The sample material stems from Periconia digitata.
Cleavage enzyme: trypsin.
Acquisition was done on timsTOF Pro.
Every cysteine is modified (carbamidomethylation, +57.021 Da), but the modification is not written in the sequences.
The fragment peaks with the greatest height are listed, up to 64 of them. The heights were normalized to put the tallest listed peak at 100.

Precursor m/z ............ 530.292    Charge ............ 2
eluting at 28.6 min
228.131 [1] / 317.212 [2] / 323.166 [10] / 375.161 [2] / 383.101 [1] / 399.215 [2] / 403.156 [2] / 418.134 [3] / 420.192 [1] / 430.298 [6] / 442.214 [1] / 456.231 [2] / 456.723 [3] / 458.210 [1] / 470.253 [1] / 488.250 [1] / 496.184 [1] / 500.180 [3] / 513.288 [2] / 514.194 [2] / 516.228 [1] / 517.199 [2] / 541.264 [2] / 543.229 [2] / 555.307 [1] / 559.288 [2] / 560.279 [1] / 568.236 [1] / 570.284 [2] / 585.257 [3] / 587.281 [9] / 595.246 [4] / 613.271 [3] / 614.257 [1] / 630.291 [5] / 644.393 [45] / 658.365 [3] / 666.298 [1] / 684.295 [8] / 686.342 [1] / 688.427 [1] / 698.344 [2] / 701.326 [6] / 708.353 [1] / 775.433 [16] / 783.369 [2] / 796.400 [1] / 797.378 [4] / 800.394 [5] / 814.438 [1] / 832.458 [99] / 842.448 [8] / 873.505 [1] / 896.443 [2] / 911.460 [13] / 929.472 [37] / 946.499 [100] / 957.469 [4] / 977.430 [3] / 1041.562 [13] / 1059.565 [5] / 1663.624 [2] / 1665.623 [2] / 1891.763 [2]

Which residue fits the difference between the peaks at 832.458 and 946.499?
The peaks are 114.041 apart, matching asparagine (N) with residue mass 114.043.

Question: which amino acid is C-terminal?
The residue is lysine (K).

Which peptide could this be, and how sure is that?
INGMDVLAVK (secure)

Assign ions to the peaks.
946.499 = y9, 832.458 = y8, 644.393 = y6, 929.472 = y9-NH3, 775.433 = y7, 430.298 = y4, 630.291 = b6, 797.378 = b8-NH3, 613.271 = b6-NH3, 418.134 = internal NGMD, 514.194 = b5-NH3, 317.212 = y3, 896.443 = b9-NH3, 796.400 = b8-H2O, 814.438 = y8-H2O, 228.131 = b2

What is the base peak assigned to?
Peak at m/z 946.499, assigned y9: the last 9 residues (NGMDVLAVK), charge 1+.

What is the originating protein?
Pyruvate dehydrogenase E1 component subunit alpha (PDIGIT_LOCUS7555, A0A9W4UF00), residues 267 to 276.